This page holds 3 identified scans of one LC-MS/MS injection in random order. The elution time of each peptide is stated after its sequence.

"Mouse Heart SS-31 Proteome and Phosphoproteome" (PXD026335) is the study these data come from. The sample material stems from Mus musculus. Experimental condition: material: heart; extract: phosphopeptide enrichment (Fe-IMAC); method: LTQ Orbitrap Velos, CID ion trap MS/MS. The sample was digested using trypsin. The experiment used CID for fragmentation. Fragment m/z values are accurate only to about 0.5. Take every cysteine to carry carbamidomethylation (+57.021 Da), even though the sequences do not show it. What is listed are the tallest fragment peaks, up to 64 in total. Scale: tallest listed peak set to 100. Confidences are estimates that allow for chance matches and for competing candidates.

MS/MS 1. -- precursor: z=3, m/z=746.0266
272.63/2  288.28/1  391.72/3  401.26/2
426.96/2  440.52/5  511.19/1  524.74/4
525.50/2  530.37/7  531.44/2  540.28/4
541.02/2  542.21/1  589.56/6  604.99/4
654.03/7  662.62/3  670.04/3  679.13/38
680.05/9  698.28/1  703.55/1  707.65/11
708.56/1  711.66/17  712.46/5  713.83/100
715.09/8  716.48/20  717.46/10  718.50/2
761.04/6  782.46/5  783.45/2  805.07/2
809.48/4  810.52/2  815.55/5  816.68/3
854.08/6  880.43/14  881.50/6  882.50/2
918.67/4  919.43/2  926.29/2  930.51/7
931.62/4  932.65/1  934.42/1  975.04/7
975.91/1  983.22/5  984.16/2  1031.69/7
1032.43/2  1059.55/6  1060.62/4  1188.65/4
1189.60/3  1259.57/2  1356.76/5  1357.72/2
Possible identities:
1) RDS[Phospho]KLEAPAEEDVWEILR (near certain, 99%)
Ion assignments: p-H3PO4^3 at 713.83 | y11^2 at 679.13 | y5 at 716.48 | b12^2 or b13-H3PO4^2 at 711.66 | b7 at 880.43 | y5 M+1 at 717.46 | b11^2 at 654.03 | y7 at 930.51 | y4 at 530.37 | b16^2 at 975.04 | y8 at 1059.55 | b7 M+1 at 881.50 | b13^2 at 761.04 | b14^2 at 854.08 | b8-H3PO4^2 at 440.52 | b7-H3PO4 at 782.46 | y6 at 815.55 | y11 at 1356.76 | y8 M+1 at 1060.62 | y9 at 1188.65 | b6 at 809.48 | b9^2 at 524.74 | y7 M+1 at 931.62 | b10-H3PO4^2 at 540.28 | b15^2 at 918.67 | b11-H3PO4^2 at 604.99 | b12-H3PO4^2 at 662.62 | y9 M+1 at 1189.60 | b7-H3PO4^2 at 391.72 | y6 M+1 at 816.68 | b7-H3PO4 M+1 at 783.45 | y10 at 1259.57 | y11 M+1 at 1357.72 | b6 M+1 at 810.52 | y4 M+1 at 531.44 | y2 at 288.28
Elution time: 101.5 minutes

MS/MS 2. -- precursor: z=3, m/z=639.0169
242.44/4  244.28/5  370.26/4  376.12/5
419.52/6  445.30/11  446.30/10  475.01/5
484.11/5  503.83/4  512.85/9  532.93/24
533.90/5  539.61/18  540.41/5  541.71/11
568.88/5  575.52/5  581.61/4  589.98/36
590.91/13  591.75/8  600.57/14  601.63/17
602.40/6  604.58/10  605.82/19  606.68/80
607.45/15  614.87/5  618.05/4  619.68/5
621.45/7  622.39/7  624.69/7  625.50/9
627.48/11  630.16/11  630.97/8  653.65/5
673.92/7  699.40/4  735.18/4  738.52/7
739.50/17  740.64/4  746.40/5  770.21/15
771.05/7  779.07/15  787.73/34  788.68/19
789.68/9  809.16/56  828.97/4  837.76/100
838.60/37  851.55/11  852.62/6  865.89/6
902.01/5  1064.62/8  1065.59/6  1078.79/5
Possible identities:
1) LKGPDINLPEVSVKT[Phospho]PK (very likely, 90%)
2) LKGPDINLPEVS[Phospho]VKTPK (long shot, 10%)
The peaks do not settle the modification site.
Ion assignments (first sequence): y15^2 at 837.76 | p-H3PO4^3 at 606.68 | y14^2 at 809.16 | b15-H3PO4^2 at 787.73 | y9^2 at 532.93 | b10^2 at 539.61 | y16^3 at 601.63 | y6 at 739.50 | b8 at 851.55 | y9 at 1064.62 | b7 at 738.52 | y9 M+1 at 1065.59 | y2 at 244.28 | b2 at 242.44
Elution time: 78.4 minutes

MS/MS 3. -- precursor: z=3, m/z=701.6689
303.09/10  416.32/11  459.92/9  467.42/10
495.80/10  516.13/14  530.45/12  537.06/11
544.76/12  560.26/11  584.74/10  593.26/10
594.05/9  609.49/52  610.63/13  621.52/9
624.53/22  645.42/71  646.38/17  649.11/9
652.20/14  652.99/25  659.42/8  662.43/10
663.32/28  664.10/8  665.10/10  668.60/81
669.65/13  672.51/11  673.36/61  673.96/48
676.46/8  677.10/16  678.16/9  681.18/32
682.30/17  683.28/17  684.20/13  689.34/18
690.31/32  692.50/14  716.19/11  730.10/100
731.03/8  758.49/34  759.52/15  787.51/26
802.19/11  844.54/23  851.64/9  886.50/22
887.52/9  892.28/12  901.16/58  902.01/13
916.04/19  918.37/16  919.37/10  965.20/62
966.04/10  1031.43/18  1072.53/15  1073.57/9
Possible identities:
1) KHADS[Phospho]VAELGEQIDNLQR (near certain, 99%)
Ion assignments: b13^2 at 730.10 | p-H3PO4^3 at 668.60 | y5 at 645.42 | b17^2 at 965.20 | b12^2 at 673.36 | b16^2 at 901.16 | b11^2 at 609.49 | y6 at 758.49 | a6 at 690.31 | b13-H3PO4^2 at 681.18 | b14^2 at 787.51 | b15^2 at 844.54 | y7 at 886.50 | b12-H3PO4^2 at 624.53 | b17-H3PO4^2 at 916.04 | b9 at 1031.43 | y5 M+1 at 646.38 | b8 at 918.37 | y9 at 1072.53 | y6 M+1 at 759.52 | b10^2 at 544.76 | y4 at 530.45 | y3 at 416.32 | y9^2 at 537.06 | b11-H3PO4^2 at 560.26 | y10^2 at 593.26 | b9-H3PO4^2 at 467.42 | y2 at 303.09 | b10-H3PO4^2 at 495.80 | y9 M+1 at 1073.57 | y7 M+1 at 887.52 | b8^2 at 459.92
Elution time: 70.6 minutes